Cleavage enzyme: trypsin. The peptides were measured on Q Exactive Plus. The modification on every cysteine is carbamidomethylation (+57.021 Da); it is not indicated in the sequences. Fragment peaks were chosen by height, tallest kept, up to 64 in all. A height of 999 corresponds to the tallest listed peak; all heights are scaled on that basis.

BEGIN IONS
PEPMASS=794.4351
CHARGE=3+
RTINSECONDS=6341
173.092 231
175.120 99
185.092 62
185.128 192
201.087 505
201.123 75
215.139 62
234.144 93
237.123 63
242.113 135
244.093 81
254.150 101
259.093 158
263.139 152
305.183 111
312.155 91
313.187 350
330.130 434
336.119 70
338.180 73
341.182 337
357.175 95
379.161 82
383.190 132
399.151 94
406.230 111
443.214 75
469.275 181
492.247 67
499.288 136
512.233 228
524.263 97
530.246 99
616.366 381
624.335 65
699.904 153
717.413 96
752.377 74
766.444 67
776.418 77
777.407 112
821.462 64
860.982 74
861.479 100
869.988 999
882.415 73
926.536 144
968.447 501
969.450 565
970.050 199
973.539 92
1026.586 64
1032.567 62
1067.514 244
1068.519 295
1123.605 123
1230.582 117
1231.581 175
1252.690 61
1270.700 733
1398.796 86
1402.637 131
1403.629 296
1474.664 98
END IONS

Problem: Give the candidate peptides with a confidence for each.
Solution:
* AEELSLPSGVKPSIQQTPLTASK [very strong]

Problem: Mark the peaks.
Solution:
y17++ 869.988
y12 1270.700
b2 201.087
b3 330.130
y6 616.366
internal-KPS 313.187
internal-PSGV 341.182
a2 173.092
b5-H2O 512.233
y19++ 970.050
internal-PSGVK 469.275
internal-EE 259.093
y13++ 699.904
y18++ 926.536
internal-PSG 242.113
y4 406.230
y3 305.183
y17-NH3++ 861.479
b5 530.246
y7 717.413
y2 234.144
y9 973.539
y13 1398.796
b4 443.214
internal-LS 201.123
y17-H2O++ 860.982
y20++ 1026.586
y16++ 821.462
internal-PS 185.092
internal-LT 215.139
y12-H2O 1252.690
Likely co-fragmented peptide: IAGDYVSEEVWYR, charge 2, m/z 793.88; its peaks: y1 175.120, b2 185.128, y2 338.180, b4 357.175, y3 524.263, y5 752.377, y7 968.447, y8 1067.514, y9 1230.582